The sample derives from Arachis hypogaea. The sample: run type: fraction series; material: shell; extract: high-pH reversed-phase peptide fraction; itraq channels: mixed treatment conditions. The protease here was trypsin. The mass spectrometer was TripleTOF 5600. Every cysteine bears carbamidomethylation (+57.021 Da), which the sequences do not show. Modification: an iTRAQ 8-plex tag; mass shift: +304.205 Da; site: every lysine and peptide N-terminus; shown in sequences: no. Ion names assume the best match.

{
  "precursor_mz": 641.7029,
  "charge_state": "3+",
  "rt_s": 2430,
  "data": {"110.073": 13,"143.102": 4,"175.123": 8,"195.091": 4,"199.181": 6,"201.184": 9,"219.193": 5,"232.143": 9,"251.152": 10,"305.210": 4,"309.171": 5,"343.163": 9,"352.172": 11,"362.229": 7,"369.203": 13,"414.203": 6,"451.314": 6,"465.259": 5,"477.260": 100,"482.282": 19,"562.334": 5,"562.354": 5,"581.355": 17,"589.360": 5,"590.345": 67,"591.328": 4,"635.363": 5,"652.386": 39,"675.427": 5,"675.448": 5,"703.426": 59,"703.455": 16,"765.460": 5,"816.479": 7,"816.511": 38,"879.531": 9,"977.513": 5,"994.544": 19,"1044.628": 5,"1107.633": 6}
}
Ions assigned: y2+ at 232.143, y3+ at 369.203, y4+ at 482.282, y5+ at 581.355, y6+ at 652.386, y7+ at 765.460, y8+ at 879.531, y9+ at 994.544, y10+ at 1107.633, b1+ at 362.229, b2+ at 477.260, b3+ at 590.345, b4+ at 703.426, b5+ at 816.511, b7+ at 1044.628, y3-NH3+ at 352.172, y4-NH3+ at 465.259, y6-NH3+ at 635.363, y9-NH3+ at 977.513, a3+ at 562.354, internal LH at 251.152, internal IDN at 343.163, immonium H at 110.073, intact tag at 305.210
Best hit: GDILLIDNLAVLHGR
Confidence: very strong
Intensity explained: 83%; Cleavages seen: 13 of 14; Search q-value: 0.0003; Order not shown by the fragments: G14-R15